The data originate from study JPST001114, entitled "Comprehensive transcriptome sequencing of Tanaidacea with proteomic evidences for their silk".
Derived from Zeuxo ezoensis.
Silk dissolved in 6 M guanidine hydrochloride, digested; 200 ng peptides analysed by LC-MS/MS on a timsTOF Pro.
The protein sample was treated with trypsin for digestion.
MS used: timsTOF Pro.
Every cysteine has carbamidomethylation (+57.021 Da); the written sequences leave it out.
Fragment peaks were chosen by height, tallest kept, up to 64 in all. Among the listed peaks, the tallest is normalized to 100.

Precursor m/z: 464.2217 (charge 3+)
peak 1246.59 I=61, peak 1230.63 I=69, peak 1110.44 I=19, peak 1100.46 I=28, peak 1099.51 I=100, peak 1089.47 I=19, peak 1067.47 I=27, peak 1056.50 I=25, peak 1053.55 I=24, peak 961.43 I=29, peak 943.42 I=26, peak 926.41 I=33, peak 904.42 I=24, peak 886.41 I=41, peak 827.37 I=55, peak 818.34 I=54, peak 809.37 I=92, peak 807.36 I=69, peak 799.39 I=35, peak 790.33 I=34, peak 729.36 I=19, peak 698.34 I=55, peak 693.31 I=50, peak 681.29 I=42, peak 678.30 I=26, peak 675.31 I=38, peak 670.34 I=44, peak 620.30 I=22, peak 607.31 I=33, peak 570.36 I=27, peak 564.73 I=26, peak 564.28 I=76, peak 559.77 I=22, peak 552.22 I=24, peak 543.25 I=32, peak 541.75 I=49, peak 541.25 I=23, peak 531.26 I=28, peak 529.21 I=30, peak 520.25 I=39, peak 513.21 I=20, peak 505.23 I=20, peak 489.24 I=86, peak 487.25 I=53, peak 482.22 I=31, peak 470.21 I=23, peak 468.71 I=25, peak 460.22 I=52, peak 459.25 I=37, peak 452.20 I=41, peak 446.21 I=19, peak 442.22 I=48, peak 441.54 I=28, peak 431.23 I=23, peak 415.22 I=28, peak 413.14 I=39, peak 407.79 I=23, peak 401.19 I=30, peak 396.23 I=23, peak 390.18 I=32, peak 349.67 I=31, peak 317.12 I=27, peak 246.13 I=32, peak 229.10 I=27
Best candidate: CLRGPNETCGVK - 0.99
Chemical formula: C55H95N19O19S2 | Matched intensity: 47% | Bond coverage: 6 of 11 | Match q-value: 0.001 | Observed mass: 1389.643 Da | Residues whose order the peaks leave open: L2-R3, T8-K12
Interpreted peaks: 564.28: y5, 693.31: y6 +E, 807.36: y7 +N, 904.42: y8 +P, 961.43: y9 +G, 1230.63: y11 +LR, 487.25: b4, 698.34: b6 +PN, 349.67: b6++, 827.37: b7 +E, 446.21: y4-NH3, 675.31: y6-H2O, 790.33: y7-NH3, 886.41: y8-H2O, 943.42: y9-H2O, 1099.51: y10-H2O, 607.31: y11-NH3++, 470.21: b4-NH3, 809.37: b7-H2O, 564.73: b10-NH3++, 246.13: a2, 459.25: a4, 670.34: a6, 799.39: a7, 317.12: int CGV